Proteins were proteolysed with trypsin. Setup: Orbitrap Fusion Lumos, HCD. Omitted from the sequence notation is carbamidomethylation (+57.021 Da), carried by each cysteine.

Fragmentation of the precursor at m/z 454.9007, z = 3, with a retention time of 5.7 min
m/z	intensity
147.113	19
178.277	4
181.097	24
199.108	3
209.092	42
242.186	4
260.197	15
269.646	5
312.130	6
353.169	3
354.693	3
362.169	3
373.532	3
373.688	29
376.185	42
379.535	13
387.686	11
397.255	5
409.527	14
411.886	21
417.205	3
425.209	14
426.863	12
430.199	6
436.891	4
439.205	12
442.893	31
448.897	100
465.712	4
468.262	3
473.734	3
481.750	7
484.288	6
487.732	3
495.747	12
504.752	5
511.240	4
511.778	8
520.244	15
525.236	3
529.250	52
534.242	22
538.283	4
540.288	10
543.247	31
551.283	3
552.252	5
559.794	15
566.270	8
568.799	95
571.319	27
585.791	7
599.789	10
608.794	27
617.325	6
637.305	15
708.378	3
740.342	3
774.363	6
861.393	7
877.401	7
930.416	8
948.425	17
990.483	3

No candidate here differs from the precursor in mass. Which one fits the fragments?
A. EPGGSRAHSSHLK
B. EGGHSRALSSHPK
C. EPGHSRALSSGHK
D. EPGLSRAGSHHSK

A
How many b and y ions does each candidate match? 14 for A, 4 for B, 5 for C and 5 for D.

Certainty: firm
Assigned peaks: 147.11 y1; 199.11 a2; 209.09 b2-H2O; 242.19 y2-H2O; 260.20 y2; 312.13 int. HSS; 354.69 y6++; 379.54 y11+++; 387.69 b8-H2O++; 397.26 y3; 411.89 y12+++; 448.90 precursor-H2O+++; 468.26 y8++; 484.29 y4; 511.78 y9++; 540.29 y10++; 543.25 b11-H2O++; 552.25 b11++; 559.79 y11-H2O++; 566.27 b6-H2O; 568.80 y11++; 571.32 y5; 599.79 b12-H2O++; 608.79 b12++; 617.33 y12++; 637.31 b7-H2O; 708.38 y6; 774.36 b8-H2O; 861.39 b9-H2O; 948.43 b10-H2O